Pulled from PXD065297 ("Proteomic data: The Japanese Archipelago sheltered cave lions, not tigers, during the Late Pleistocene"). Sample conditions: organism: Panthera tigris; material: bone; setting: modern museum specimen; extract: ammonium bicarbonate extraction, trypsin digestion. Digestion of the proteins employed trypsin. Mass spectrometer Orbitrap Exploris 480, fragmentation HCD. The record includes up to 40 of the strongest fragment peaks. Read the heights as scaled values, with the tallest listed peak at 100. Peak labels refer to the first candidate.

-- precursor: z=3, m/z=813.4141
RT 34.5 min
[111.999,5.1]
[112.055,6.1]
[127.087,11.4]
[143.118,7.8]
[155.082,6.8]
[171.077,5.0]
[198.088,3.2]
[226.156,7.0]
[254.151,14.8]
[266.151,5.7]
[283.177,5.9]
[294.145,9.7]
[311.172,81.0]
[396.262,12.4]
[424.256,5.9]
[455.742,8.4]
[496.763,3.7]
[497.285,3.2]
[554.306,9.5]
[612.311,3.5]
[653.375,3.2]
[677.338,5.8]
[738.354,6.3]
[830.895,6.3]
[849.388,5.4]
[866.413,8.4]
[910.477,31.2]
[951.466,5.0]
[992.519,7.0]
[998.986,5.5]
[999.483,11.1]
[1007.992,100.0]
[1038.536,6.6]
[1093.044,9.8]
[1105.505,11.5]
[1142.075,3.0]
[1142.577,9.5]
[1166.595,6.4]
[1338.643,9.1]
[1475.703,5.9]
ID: no reliable match
Measured neutral mass: 2437.220 Da